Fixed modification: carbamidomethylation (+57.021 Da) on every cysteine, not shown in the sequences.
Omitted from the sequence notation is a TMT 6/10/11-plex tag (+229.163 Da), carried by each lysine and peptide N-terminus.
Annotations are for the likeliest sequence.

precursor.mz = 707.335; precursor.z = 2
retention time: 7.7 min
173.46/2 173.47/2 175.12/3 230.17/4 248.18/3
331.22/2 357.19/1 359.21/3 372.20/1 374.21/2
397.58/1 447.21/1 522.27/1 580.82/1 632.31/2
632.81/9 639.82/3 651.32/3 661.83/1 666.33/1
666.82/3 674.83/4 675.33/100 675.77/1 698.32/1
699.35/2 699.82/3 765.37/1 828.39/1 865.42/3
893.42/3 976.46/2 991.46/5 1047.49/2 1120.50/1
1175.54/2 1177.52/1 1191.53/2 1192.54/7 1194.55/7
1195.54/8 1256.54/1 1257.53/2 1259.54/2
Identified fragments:
| m/z | ion |
|---|---|
| 175.12 | y1 +R |
| 374.21 | y3 +AQ |
| 359.21 | b1 +E |
| 522.27 | b2 +Y |
| 651.32 | b3 +E |
| 765.37 | b4 +N |
| 893.42 | b5 +Q |
| 357.19 | y3-NH3 |
| 699.35 | y6-CH4SO |
| 828.39 | y7-CH4SO |
| 991.46 | y8-CH4SO |
| 976.46 | b6-CH4SO |
| 1047.49 | b7-CH4SO |
| 331.22 | a1 |
| 865.42 | a5 |
| 675.33 | precursor-CH4SO^2+ |
| 698.32 | precursor-H2O^2+ |
| 230.17 | tag ion |
Likeliest peptide: EYENQM[Oxidation]AQR (prob. 0.90)
Elemental formula: C55[13C]4H93N16[15N]O21S | Calculated mass: 1412.6557 Da | Matched intensity: 66% | From protein: ABC transporter domain-containing protein (CTHT_0041040, G0SA53) | Location: 465-473 | Taxon: Chaetomium thermophilum

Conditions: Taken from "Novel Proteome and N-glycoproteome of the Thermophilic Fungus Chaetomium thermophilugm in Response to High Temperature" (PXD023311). The sample material stems from Thermochaetoides thermophila. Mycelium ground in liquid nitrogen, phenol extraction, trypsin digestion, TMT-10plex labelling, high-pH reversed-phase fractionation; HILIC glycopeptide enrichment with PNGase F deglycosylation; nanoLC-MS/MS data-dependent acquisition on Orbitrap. Recorded for this sample: strain: CGMCC 3.17990; material: mycelium; medium: CCM medium; time: 3 days growth; temperature: 30, 50 and 55 °C mixed in one TMT set; fraction: 3. Proteolytic enzyme: trypsin. Precursors were fragmented using HCD; instrument: Q Exactive Plus.